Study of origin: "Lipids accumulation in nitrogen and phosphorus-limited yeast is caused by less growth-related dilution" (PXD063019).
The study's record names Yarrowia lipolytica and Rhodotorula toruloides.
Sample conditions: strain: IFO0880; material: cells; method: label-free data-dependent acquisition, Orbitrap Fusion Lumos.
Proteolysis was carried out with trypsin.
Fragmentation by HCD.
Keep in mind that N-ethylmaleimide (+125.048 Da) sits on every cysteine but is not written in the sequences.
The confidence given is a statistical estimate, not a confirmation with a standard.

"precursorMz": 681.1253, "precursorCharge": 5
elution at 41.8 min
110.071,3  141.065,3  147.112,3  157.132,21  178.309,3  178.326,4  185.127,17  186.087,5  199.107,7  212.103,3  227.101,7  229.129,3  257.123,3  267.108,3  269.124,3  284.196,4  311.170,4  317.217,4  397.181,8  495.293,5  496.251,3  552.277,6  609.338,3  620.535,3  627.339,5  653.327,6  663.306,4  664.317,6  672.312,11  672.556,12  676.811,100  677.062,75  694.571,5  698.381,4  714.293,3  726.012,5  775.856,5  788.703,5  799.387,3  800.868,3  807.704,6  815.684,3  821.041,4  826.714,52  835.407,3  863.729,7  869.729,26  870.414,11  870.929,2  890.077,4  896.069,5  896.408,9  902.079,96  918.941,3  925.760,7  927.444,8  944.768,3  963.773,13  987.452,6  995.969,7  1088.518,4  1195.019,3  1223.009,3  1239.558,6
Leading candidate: ALVGTAGGAPEGGGMGQHNAATQHGGREEWAEGIK
Conf.: 99%
Formula: C142H221N47O49S
Calculated mass: 3400.5967 Da
Matched intensity: 53%
Bond coverage: 18 of 34
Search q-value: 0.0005
Precursor neutral mass: 3400.590 Da
Order not fixed by the main ion series: A1-L2, G4-T5, G14-M15, G16-Q17, T22-E32, G33-I34
Peaks accounted for: 147.112 -> y1 | 317.217 -> y3 | 799.387 -> y14 2+ | 870.414 -> y16 2+ | 927.444 -> y17 2+ | 995.969 -> y18 2+ | 664.317 -> y18 3+ | 1088.518 -> y20 2+ | 726.012 -> y20 3+ | 788.703 -> y22 3+ | 807.704 -> y23 3+ | 1239.558 -> y24 2+ | 826.714 -> y24 3+ | 869.729 -> y25 3+ | 902.079 -> y26 3+ | 925.760 -> y27 3+ | 944.768 -> y28 3+ | 963.773 -> y29 3+ | 987.452 -> y30 3+ | 185.127 -> b2 | 284.196 -> b3 | 627.339 -> b8 | 698.381 -> b9 | 918.941 -> y17-NH3 2+ | 495.293 -> b6-H2O | 609.338 -> b8-H2O | 157.132 -> a2 | 186.087 -> int. GQ | 199.107 -> int. PE-CO | 227.101 -> int. PE | 257.123 -> int. NAA | 110.071 -> Imm-H